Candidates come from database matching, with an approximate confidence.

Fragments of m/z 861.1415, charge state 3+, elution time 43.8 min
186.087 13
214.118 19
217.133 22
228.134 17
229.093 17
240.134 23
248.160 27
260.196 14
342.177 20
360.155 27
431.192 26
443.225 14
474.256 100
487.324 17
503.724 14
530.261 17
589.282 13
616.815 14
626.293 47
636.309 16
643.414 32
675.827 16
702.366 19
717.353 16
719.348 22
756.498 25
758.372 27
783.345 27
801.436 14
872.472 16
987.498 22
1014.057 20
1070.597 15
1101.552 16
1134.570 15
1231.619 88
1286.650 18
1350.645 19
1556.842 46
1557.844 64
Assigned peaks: 260.196 y2 +IK | 487.324 y4 +NI | 643.414 y6 +GV | 756.498 y7 +L | 1556.842 y14 | 443.225 b5 | 240.134 b3-H2O | 1557.844 y14 13C
Assignment: ASVNALNNLKPANFDQQLGVNIIK (confidence 0.90)
Intensity explained: 23%; Backbone bonds with an ion: 6 of 23; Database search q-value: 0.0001; Neutral mass: 2580.403 Da

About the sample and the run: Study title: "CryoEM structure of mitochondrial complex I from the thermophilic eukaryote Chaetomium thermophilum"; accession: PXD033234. The sample was prepared from Thermochaetoides thermophila. The sample: material: purified mitochondrial complex I. Proteins were proteolysed with trypsin. MS2 spectra: HCD, acquired on Orbitrap Fusion Lumos.